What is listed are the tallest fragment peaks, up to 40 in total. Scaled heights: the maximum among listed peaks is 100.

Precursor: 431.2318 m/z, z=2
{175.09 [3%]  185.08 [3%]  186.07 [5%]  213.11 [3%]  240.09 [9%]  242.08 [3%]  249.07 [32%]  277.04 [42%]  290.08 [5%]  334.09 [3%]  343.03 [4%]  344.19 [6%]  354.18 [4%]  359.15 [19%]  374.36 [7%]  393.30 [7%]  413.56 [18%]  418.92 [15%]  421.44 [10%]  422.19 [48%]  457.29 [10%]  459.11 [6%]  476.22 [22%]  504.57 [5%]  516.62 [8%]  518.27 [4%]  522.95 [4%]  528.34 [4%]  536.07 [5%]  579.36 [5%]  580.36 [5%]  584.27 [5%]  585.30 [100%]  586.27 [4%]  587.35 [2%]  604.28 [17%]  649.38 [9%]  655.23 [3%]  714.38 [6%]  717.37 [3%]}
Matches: {"FEGAIYR[+6.0201]": "99%"}
Modifications: a heavy SILAC label on R7; Molecular formula: C34[13C]6H58N10O11; Precursor error: +0.3 ppm; Share of listed intensity explained: 55%; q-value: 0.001; Protein's organism: Homo sapiens; Neutral mass: 860.449 Da; Stretches of unproven order: Y6-R7
Labelled peaks:
{175.09 [3%](n/a)  185.08 [3%](n/a)  186.07 [5%](n/a)  213.11 [3%](n/a)  240.09 [9%](n/a)  242.08 [3%](n/a)  249.07 [32%](a2)  277.04 [42%](b2)  290.08 [5%](n/a)  334.09 [3%](b3)  343.03 [4%](n/a)  344.19 [6%](y2)  354.18 [4%](n/a)  359.15 [19%](n/a)  374.36 [7%](n/a)  393.30 [7%](n/a)  413.56 [18%](n/a)  418.92 [15%](n/a)  421.44 [10%](n/a)  422.19 [48%](p-H2O++)  457.29 [10%](y3)  459.11 [6%](n/a)  476.22 [22%](n/a)  504.57 [5%](n/a)  516.62 [8%](n/a)  518.27 [4%](b5)  522.95 [4%](n/a)  528.34 [4%](y4)  536.07 [5%](n/a)  579.36 [5%](n/a)  580.36 [5%](n/a)  584.27 [5%](n/a)  585.30 [100%](y5)  586.27 [4%](y5 iso1)  587.35 [2%](n/a)  604.28 [17%](n/a)  649.38 [9%](n/a)  655.23 [3%](n/a)  714.38 [6%](y6)  717.37 [3%](n/a)}

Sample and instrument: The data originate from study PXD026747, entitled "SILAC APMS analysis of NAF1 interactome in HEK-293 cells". The sample analysed here came from Homo sapiens. The sample: strain: Flp-In T-REx 293; material: cells; time: 3 h induction. Digestion was done with trypsin. These spectra were measured on LTQ Orbitrap Elite. The fragment scans are low resolution (about ±0.5 m/z).